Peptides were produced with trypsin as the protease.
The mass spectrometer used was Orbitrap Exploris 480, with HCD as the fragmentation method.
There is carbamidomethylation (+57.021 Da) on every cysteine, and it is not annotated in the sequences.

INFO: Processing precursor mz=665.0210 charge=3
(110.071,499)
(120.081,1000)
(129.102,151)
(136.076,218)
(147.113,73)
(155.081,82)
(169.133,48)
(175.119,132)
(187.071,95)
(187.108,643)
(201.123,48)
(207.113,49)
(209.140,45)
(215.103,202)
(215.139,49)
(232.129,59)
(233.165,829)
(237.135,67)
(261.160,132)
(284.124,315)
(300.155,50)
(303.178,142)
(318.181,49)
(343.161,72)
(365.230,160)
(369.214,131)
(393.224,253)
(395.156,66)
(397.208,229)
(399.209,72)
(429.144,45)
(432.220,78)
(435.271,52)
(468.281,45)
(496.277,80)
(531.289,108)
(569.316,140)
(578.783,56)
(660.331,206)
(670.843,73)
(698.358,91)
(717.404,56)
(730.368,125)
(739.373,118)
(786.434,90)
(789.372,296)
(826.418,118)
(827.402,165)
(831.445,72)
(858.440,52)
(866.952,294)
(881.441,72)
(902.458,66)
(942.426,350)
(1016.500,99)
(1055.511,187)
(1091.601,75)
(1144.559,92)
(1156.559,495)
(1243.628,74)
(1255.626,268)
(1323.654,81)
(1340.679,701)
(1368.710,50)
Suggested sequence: FIGVVHPVQNLEEVEQR [very strong]
Mods: none
Formula: C89H141N25O27
Precursor mass error: -0.9 ppm
Share of listed intensity explained: 52%
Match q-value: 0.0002
Annotation: Imm-H 110.071; Imm-F 120.081; y1 175.119; int VH-CO 209.140; a2 233.165; int VH 237.135; b2 261.160; y2 303.178; b3 318.181; int GVVH 393.224; y3 432.220; y4 531.289; y5 660.331; y11++ 670.843; y12-H2O++ 730.368; y12++ 739.373; y6 789.372; y15-NH3++ 858.440; y15++ 866.952; y7 902.458; y8 1016.500; b10 1091.601; y9 1144.559; y10 1243.628; y11-NH3 1323.654; y11 1340.679
Another precursor seems to contribute: DVQPGEIVTIDEEGLHSR, 3+, precursor 665.33. Ions: b2 215.103; b3 343.161; y3 399.209; y5 569.316; y6 698.358; y7 827.402; y8 942.426; y9 1055.511; y10 1156.559; y11 1255.626; y12 1368.710